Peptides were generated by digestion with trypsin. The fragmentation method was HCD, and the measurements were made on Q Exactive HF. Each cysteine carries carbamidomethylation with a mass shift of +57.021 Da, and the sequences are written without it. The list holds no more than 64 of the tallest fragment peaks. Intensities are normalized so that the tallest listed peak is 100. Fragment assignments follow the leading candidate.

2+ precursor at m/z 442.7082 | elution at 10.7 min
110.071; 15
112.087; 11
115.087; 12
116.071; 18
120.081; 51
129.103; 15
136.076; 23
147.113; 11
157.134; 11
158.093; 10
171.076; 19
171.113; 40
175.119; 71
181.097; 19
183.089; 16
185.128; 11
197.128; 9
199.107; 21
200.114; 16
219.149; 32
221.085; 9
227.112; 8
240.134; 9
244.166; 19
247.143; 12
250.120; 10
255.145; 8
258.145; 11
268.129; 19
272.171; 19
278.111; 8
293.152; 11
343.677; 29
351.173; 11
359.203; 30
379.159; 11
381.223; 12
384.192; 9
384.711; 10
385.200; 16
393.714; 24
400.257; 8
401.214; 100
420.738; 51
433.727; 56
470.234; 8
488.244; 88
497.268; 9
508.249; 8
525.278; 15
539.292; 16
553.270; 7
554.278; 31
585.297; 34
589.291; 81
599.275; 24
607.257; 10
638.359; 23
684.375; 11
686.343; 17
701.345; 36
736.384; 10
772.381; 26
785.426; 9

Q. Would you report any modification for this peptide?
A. Yes - cyclisation to pyroglutamate on the N-terminus.

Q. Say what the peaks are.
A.
- immonium R-17, 112.087
- y1-17, 158.093
- a2, 171.076
- y1, 175.119
- a3, 268.129
- b3-18, 278.111
- y6^2, 343.677
- b4-18, 379.159
- y3-17, 384.192
- y3, 401.214
- y4-18, 470.234
- y4, 488.244
- y5, 589.291
- y6, 686.343

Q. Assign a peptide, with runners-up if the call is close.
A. {"[-17.0265]-QSPTSPER": "high"}

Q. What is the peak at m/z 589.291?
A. At m/z 589.291 the ion is y5, which denotes the last 5 residues (TSPER), charge 1+.

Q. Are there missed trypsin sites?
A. It has none.

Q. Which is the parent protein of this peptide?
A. KRT15 protein (KRT15, Q17QL7), residues 142 to 149.